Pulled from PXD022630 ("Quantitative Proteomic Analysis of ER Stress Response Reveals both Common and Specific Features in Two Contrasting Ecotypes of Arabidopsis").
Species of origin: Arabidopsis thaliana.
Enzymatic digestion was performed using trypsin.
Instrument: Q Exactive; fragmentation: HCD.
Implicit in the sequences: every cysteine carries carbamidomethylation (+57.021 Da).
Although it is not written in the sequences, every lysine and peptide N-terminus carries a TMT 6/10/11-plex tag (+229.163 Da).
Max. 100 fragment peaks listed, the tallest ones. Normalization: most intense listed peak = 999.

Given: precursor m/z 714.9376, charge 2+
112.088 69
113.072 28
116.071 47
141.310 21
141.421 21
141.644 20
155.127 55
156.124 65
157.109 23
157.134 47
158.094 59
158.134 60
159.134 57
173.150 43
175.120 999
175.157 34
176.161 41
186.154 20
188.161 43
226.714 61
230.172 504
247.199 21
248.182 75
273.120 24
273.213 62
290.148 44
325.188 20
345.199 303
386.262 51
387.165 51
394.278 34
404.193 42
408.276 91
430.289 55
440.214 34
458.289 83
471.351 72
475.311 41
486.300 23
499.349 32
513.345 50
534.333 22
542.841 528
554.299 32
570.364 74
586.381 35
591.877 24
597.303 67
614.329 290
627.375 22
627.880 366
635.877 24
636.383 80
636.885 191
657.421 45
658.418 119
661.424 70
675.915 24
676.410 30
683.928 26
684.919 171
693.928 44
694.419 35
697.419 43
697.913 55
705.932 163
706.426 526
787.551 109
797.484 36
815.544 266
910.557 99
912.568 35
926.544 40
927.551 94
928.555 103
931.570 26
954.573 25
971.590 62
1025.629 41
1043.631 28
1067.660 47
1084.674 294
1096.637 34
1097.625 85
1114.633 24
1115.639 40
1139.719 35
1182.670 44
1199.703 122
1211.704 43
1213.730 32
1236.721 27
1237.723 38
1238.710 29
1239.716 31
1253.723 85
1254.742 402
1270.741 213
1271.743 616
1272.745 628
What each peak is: 175.120: y1, 290.148: y2, 404.193: y3, 614.329: y5, 971.590: y6, 486.300: y6^2+, 1084.674: y7, 542.841: y7^2+, 345.199: b1, 458.289: b2, 815.544: b3, 513.345: b5^2+, 1139.719: b6, 570.364: b6^2+, 1254.742: b7, 627.880: b7^2+, 157.109: y1-H2O, 158.094: y1-NH3, 273.120: y2-NH3, 387.165: y3-NH3, 597.303: y5-NH3, 1237.723: b7-NH3, 430.289: a2, 787.551: a3, 705.932: p-H2O^2+, 706.426: p-NH3^2+, 325.188: int. PLN, 440.214: int. PLND, 471.351: int. LK, 112.088: Imm-R-NH3, 230.172: intact tag, 1238.710: b7-NH3 13C, 1239.716: b7-NH3 13C2
Match: DLKPLNDR, 99%
Mods: only the fixed ones; Chemical formula: C57[13C]8H111N15[15N]2O18; Error: +7.3 ppm; Matched intensity: 55%; Cleavages seen: 6 of 7; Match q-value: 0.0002